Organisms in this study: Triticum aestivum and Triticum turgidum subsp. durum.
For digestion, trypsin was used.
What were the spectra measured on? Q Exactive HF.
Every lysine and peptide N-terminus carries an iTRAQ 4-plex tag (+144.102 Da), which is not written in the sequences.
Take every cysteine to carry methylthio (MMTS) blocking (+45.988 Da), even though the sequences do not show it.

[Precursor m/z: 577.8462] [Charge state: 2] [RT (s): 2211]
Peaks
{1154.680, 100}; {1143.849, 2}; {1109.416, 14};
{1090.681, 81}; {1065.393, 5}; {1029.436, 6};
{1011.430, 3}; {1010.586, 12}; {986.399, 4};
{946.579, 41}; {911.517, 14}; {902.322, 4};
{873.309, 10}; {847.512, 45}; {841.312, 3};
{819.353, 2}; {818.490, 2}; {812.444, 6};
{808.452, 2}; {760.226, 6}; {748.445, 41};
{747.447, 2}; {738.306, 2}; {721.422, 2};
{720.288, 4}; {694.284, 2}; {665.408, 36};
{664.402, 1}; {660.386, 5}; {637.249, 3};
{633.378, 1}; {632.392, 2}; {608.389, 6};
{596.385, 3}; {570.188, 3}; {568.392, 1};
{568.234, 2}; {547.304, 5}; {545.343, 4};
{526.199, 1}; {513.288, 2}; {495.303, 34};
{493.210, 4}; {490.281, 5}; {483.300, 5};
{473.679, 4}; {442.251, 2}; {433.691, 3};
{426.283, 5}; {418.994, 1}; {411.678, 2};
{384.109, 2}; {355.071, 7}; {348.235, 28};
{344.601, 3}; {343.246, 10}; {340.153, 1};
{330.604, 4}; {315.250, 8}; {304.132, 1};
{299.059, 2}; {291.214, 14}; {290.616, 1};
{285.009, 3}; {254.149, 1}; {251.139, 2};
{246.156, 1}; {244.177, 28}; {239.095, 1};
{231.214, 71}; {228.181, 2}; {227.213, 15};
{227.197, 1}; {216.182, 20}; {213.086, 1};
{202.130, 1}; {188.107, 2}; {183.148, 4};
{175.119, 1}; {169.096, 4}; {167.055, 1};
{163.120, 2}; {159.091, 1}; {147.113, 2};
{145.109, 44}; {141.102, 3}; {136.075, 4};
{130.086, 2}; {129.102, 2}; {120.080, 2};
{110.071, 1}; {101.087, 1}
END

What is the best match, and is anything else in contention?
1) VVM(+15.99)GLFGK	secure

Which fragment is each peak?
mz,ion
291.214,y1
348.235,y2
495.303,y3
608.389,y4
665.408,y5
812.444,y6
911.517,y7
244.177,b1
343.246,b2
490.281,b3
547.304,b4
660.386,b5
748.445,y6-CH4SO
847.512,y7-CH4SO
426.283,b3-CH4SO
483.300,b4-CH4SO
596.385,b5-CH4SO
216.182,a1
315.250,a2
632.392,a5
1154.680,prec
304.132,int. VM(+15.99)G
120.080,imm F
145.109,tag ion